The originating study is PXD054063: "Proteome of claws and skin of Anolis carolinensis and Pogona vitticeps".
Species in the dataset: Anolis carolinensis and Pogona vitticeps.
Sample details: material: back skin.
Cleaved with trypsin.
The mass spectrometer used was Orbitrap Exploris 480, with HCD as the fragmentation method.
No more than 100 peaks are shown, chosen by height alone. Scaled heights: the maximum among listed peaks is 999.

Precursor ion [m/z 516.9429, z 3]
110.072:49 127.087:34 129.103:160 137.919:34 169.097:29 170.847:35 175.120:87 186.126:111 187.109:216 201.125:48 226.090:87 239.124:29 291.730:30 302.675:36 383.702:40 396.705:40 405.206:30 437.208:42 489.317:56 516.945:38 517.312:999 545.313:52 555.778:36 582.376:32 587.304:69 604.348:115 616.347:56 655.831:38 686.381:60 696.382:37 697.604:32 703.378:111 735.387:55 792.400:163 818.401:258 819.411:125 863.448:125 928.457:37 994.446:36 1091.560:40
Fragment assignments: y1 = 175.120, y4 = 489.317, y5 = 604.348, y5(2+) = 302.675, y6 = 735.387, y7 = 792.400, y7(2+) = 396.705, y8 = 863.448, y10 = 1091.560, b5 = 587.304, b6 = 686.381, b9-17 = 928.457, prec(3+) = 516.945
Sequence: KTVEEVAGMDSVKR - 0.99
Chemical formula: C64H113N19O23S; Calculated mass: 1547.7977 Da; Precursor mass error: +5.9 ppm; Matched intensity: 25%; Bond coverage: 8 of 13; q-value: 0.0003; Measured neutral mass: 1547.807 Da; Residues the ladder does not order: K1-E4, S11-K13